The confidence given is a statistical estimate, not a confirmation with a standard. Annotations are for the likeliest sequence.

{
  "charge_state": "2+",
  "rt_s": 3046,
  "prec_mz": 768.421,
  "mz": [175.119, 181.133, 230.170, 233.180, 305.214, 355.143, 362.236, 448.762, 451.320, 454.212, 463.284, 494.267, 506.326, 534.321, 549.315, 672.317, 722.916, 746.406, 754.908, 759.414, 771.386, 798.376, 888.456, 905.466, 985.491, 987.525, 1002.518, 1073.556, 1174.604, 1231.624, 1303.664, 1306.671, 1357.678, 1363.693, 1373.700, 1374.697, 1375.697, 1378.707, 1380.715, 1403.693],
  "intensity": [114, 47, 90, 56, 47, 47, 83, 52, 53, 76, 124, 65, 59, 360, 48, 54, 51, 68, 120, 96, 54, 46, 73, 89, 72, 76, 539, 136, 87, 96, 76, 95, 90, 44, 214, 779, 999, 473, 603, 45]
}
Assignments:
175.119  y1+
305.214  whole tag
355.143  int PPC[+57.0215]
362.236  b1+
454.212  int PPC[+57.0215]V
463.284  b2+
506.326  a3+
534.321  b3+
549.315  y5+
672.317  int PPC[+57.0215]VFA
759.414  prec-H2O++
888.456  b6+
905.466  y8+
985.491  y9-NH3+
987.525  b7+
1002.518  y9+
1073.556  y10+
1174.604  y11+
Ranked matches: {"[+304.2071]-GTAPPC[+57.0215]VFAVGR": "99%"}
Mods: a TMTpro tag on the N-terminus and carbamidomethylation on C6; Elemental formula: C62[13C]7H111N17[15N]2O18S; Theoretical neutral mass: 1534.8251 Da; Explained intensity: 34%; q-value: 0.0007; Organism: Mus musculus

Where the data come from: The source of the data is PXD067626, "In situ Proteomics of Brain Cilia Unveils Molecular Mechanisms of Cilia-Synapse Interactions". The analysed material came from Mus musculus. The sample: extract: streptavidin-enriched biotinylated proteins; fraction: fraction 10. The digest was prepared with trypsin. Ion dissociation was performed by HCD.